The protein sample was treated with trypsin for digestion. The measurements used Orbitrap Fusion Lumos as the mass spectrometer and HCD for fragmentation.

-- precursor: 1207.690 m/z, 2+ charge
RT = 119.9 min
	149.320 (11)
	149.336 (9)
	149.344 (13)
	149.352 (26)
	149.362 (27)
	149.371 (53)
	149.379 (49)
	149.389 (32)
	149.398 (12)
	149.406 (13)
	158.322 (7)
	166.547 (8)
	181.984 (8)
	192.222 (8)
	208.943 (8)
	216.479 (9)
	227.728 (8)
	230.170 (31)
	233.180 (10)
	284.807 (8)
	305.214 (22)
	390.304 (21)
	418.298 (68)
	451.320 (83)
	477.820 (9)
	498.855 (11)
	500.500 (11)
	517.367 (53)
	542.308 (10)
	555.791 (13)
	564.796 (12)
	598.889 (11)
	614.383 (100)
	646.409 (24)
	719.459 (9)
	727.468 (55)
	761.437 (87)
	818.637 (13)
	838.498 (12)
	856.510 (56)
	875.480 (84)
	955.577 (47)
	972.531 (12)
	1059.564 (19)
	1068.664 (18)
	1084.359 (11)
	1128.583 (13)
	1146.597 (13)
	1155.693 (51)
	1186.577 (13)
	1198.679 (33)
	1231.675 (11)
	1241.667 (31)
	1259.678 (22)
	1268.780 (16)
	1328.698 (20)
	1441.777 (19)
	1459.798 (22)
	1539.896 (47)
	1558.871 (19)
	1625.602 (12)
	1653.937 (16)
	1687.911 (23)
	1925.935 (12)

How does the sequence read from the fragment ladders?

For precursor m/z 1207.690 and charge 2+: neutral mass 2413.365 Da.

Starting from water plus a proton (19.018), the y series reads from the C-terminus:
y1 451.320: +432.302 = K(+304.21)
y2 614.383: +163.063 = Y
y3 727.468: +113.085 = L/I
y4 856.510: +129.042 = E
y5 955.577: +99.067 = V
y6 1068.664: +113.087 = L/I
y7 1155.693: +87.029 = S
y8 1268.780: +113.087 = L/I
y ion 1539.896: +271.116 = a gap, perhaps D + R
y ion 1653.937: +114.041 = N
Going from the last y ion to the whole peptide (MH+): 760.44 = residues left unassigned

b ladder as read from the N-terminus, with a proton (1.007) as the base:
b1 418.298: +417.291 = L/I with the terminal +304.21
b2 517.367: +99.069 = V
b3 646.409: +129.042 = E
b4 761.437: +115.028 = D
b5 875.480: +114.043 = N
b6 972.531: +97.051 = P
b7 1059.564: +87.033 = S
b8 1146.597: +87.033 = S
b9 1259.678: +113.081 = L/I
b11 1459.798: +200.120 = a gap, perhaps L/I + S, or T + V
b12 1558.871: +99.073 = V
b13 1687.911: +129.040 = E
From the final b ion to the whole peptide (MH+ minus water): 708.45 = residues left unassigned

This spectrum was matched to (+304.21)-LVEDNPSSLSLVEIYK(+304.21), which has a computed mass of 2413.360 Da. The mass differences alone cannot distinguish L from I.

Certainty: 99%
Peak annotations: 451.320 y1, 614.383 y2, 727.468 y3, 856.510 y4, 955.577 y5, 1068.664 y6, 1155.693 y7, 1268.780 y8, 1539.896 y11, 1653.937 y12, 418.298 b1, 517.367 b2, 646.409 b3, 761.437 b4, 875.480 b5, 972.531 b6, 1059.564 b7, 1146.597 b8, 1259.678 b9, 1459.798 b11, 1558.871 b12, 1687.911 b13, 838.498 y4-H2O, 1128.583 b8-H2O, 1241.667 b9-H2O, 1328.698 b10-H2O, 1441.777 b11-H2O, 390.304 a1, 1198.679 precursor-H2O 2+, 305.214 intact tag